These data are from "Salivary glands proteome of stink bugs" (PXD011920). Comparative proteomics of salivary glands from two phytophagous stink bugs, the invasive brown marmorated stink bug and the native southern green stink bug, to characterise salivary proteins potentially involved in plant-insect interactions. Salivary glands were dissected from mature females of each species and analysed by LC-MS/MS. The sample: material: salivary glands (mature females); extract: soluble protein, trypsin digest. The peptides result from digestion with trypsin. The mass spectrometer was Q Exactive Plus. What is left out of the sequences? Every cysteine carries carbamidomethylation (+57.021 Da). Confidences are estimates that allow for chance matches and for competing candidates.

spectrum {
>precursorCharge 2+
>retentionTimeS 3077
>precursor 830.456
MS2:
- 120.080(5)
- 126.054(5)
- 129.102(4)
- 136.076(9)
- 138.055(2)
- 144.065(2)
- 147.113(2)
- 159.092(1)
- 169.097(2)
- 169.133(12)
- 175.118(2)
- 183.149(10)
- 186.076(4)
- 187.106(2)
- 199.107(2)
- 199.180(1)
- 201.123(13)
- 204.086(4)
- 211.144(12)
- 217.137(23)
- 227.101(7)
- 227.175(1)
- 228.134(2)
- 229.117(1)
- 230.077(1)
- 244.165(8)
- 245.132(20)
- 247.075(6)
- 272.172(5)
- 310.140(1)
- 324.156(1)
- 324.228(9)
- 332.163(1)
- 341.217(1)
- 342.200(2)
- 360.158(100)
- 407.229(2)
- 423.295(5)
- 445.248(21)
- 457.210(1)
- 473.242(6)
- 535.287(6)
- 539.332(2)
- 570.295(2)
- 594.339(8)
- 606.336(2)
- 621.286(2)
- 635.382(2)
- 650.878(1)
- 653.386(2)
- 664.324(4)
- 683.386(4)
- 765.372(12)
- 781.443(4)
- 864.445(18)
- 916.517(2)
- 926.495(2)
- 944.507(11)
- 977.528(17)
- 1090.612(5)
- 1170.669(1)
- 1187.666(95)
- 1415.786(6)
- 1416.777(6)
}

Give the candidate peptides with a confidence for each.
LMDIPLIVTEQYPK
Confidence: very strong

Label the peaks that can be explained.
129.10,y1-H2O
136.08,immonium Y
147.11,y1
183.15,int(IP-CO)
199.18,int(LI-CO)
201.12,int(VT)
211.14,int(IP)
217.14,a2
227.18,int(LI)
229.12,int(DI)
244.17,y2
245.13,b2
247.08,int(MD)
324.23,int(IPL)
332.16,a3
360.16,b3
407.23,y3
423.30,int(PLIV)
445.25,a4
457.21,int(MDIP)
473.24,b4
535.29,y4
570.30,b5
594.34,y10(2+)
650.88,y11(2+)
653.39,int(PLIVTE)
664.32,y5
683.39,b6
765.37,y6
864.45,y7
977.53,y8
1090.61,y9
1187.67,y10
1415.79,y12
1416.78,y12 M+1